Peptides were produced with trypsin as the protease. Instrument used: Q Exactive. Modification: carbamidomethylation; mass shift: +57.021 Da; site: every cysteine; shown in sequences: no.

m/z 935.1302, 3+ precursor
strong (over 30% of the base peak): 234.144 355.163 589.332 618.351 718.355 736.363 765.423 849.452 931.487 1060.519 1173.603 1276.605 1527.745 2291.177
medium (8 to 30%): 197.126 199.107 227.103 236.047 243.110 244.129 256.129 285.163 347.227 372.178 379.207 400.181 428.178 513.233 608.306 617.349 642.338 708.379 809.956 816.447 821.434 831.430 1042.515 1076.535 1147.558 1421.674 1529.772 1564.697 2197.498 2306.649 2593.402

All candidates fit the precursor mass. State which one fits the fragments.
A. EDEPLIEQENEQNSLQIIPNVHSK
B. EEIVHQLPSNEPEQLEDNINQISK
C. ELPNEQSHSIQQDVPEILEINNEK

The answer is B.

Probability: 0.99
Assignments: 199.107 [internal EP-CO]; 227.103 [internal EP]; 234.144 [y2]; 243.110 [internal NQ]; 347.227 [y3]; 372.178 [b3]; 379.207 [internal HQL]; 428.178 [internal PSNE]; 589.332 [y5]; 608.306 [b5]; 642.338 [y11-H2O^2]; 718.355 [b6-H2O]; 736.363 [b6]; 816.447 [y7]; 831.430 [b7-H2O]; 849.452 [b7]; 931.487 [y8]; 1042.515 [y9-H2O]; 1060.519 [y9]; 1147.558 [b10]; 1173.603 [y10]; 1276.605 [b11]; 1527.745 [y13]